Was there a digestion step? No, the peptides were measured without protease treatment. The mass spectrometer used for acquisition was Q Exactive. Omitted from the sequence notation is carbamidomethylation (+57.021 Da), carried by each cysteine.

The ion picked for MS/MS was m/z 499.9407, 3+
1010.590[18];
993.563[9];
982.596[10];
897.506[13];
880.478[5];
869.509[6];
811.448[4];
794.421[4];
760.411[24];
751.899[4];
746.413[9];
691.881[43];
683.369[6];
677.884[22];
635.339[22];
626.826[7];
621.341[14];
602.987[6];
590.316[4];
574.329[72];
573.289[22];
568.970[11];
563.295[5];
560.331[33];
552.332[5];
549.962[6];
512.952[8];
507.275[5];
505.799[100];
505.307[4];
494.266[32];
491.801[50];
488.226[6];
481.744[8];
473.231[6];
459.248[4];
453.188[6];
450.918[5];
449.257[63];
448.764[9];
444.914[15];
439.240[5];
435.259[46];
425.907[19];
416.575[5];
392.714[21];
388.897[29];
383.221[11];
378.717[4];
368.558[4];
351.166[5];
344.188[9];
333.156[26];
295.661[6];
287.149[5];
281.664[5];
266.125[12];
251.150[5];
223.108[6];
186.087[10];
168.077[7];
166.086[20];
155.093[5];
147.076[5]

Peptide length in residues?
The peptide has 12 residues.

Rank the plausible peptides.
RRYNPPIIHQGF (99%)

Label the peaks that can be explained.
{"166.09": "y1", "223.11": "y2", "351.17": "y3", "488.23": "y4", "811.45": "y7", "590.32": "b4", "295.66": "b4++", "344.19": "b5++", "392.71": "b6++", "897.51": "b7", "449.26": "b7++", "1010.59": "b8", "505.80": "b8++", "574.33": "b9++", "333.16": "y3-H2O", "794.42": "y7-NH3", "459.25": "b3-NH3", "573.29": "b4-NH3", "287.15": "b4-NH3++", "880.48": "b7-NH3", "993.56": "b8-NH3", "869.51": "a7", "982.60": "a8", "494.27": "precursor-NH3+++", "186.09": "int. QG", "251.15": "int. IH", "266.13": "int. HQ"}

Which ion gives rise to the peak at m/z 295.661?
That peak, m/z 295.661, is b4++: the first 4 residues (RRYN), charge 2+.

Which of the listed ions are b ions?
b4, b5, b6, b7, b8 and b9.

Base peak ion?
The identity of the m/z 505.799 peak is b8++: the first 8 residues (RRYNPPII), charge 2+.